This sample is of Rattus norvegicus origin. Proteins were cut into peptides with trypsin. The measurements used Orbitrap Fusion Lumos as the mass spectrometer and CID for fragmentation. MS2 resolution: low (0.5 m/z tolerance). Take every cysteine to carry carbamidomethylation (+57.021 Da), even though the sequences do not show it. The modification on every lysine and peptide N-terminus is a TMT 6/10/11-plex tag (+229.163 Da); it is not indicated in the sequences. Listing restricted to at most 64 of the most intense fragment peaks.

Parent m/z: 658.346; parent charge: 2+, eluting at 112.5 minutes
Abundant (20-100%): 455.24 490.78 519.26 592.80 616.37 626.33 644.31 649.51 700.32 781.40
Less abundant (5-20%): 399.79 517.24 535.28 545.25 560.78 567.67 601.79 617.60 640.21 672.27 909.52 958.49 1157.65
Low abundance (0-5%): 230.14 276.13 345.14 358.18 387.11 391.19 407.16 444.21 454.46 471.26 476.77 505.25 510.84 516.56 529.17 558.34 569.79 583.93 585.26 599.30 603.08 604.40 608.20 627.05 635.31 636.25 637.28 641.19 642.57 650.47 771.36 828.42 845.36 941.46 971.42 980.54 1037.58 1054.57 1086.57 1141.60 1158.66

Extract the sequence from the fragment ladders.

The neutral mass is 1314.677 Da for the 2+ precursor at m/z 658.346.

Reading the y ions from the C-terminus, with water plus a proton (19.018) as the start:
y? 407.16: +388.14 = an unresolved gap
y? 535.28: +128.12 = Q
y? 672.27: +136.99 = H
y? 771.36: +99.09 = V
y? 971.42: +200.06 = a gap that fits A + E, or L/I + S, or T + V (order open)
Step from the final y ion to the whole peptide (MH+): 344.26 = D with the terminal +229.16

Start at 1.007 (a proton) and follow the b series from the N-terminus:
b1 345.14: +344.13 = D with the terminal +229.16
b3 545.25: +200.11 = a gap that fits A + E, or L/I + S, or T + V (order open)
b4 644.31: +99.06 = V
b5 781.40: +137.09 = H
b6 909.52: +128.12 = Q
b7 980.54: +71.02 = A
b8 1037.58: +57.04 = G
Final b -> MH+ less water: 260.09 = a gap that fits E + M, or F + L/I, or L/I + M(+15.99), or P + Y (order open)

Putting the steps together: D{200.11}VHQAG{260.09}. This is not a full sequence.

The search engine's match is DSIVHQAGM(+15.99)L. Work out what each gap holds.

The gap of 200.11 is SI, calculated 200.116.
The gap of 260.09 is M(+15.99)L, calculated 260.119.
Total: 1314.680 Da calculated, 1314.677 Da from the precursor.

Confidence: secure, 99%
Fragment ions: 407.16 -> y4 | 535.28 -> y5 +Q | 672.27 -> y6 +H | 771.36 -> y7 +V | 971.42 -> y9 +SI | 345.14 -> b1 +D | 545.25 -> b3 +SI | 644.31 -> b4 +V | 781.40 -> b5 +H | 909.52 -> b6 +Q | 455.24 -> b6²⁺ | 980.54 -> b7 +A | 490.78 -> b7²⁺ | 1037.58 -> b8 +G | 519.26 -> b8²⁺ | 592.80 -> b9²⁺ +M(+15.99) | 626.33 -> b4-H2O | 517.24 -> a3 | 616.37 -> a4 | 649.51 -> p-H2O²⁺